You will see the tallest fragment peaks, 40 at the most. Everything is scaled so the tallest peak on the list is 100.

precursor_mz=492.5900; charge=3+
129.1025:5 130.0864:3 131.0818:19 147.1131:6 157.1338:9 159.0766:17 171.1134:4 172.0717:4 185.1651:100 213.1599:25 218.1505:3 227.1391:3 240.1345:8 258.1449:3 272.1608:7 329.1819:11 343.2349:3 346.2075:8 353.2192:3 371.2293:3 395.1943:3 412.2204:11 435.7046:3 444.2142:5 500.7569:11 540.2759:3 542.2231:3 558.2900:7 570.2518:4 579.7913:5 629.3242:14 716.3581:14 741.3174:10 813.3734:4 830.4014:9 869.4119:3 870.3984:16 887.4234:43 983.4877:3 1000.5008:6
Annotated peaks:
mz,ion
570.2518,b5
830.4014,b7 +FI
887.4234,b8 +G
1000.5008,b9 +I
629.3242,y6-NH3
869.4119,b8-H2O
What it could be: {"(ac)-MPEAVFIGIDVSR": "unlikely", "MSRQQQAQELQK via the M+1 peak": "unlikely"}
More than one peptide fits the precursor and some of the fragments.
Neutral mass: 1474.748 Da

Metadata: Species of origin: Burkholderia sp. H5.7(2011). Conditions of this sample: strain: SRS-46; genome: SAMN08567954; material: cells; treatment: uranyl nitrate; dose: 1000 µM uranium; time: 1 day; medium: 4 M medium with 0.04% yeast extract. The peptides come from proteins digested with trypsin. MS instrument: Q Exactive.